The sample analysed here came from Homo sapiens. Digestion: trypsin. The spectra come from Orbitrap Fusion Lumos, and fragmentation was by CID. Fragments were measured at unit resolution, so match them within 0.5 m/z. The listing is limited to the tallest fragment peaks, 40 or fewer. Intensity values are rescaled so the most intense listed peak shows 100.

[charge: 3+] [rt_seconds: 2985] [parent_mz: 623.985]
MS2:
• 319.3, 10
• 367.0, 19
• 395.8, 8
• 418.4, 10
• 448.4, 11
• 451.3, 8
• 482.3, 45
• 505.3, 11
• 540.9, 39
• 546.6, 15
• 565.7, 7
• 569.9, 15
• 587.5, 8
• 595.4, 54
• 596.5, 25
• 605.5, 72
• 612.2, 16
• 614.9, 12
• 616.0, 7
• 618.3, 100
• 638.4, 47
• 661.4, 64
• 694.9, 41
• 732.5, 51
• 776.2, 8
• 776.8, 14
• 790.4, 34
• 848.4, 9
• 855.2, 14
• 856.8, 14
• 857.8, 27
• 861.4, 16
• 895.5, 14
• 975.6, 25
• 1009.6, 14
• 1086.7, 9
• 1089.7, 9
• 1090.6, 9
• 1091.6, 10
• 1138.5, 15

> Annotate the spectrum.
  319.3 y3 +GSR
  482.3 y4 +Y
  595.4 y5 +L
  732.5 y6 +H
  367.0 y6^2+
  895.5 y7 +Y
  448.4 y7^2+
  1009.6 y8 +N
  505.3 y8^2+
  540.9 y9^2+ +A
  605.5 y10^2+ +E
  418.4 b1 +(+304.21)-L
  546.6 b2 +Q
  661.4 b3 +D
  790.4 b4 +E
  395.8 b4^2+
  861.4 b5 +A
  975.6 b6 +N
  1138.5 b7 +Y
  569.9 b7^2+
  638.4 b8^2+ +H
  694.9 b9^2+ +L
  776.8 b10^2+ +Y
  848.4 b12^2+ +GS
  618.3 precursor-18^3+
  596.5 y5 isotope

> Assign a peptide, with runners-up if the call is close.
(+304.21)-LQDEANYHLYGSR (99%)

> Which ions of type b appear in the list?
b1, b2, b3, b4, b5, b6, b7, b8, b9, b10 and b12.

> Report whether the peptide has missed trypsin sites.
No, none.

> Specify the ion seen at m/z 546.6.
The peak at m/z 546.6 is assigned to b2, which represents the first 2 residues (LQ), charge 1+.

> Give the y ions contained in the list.
y3, y4, y5, y6, y7, y8, y9 and y10.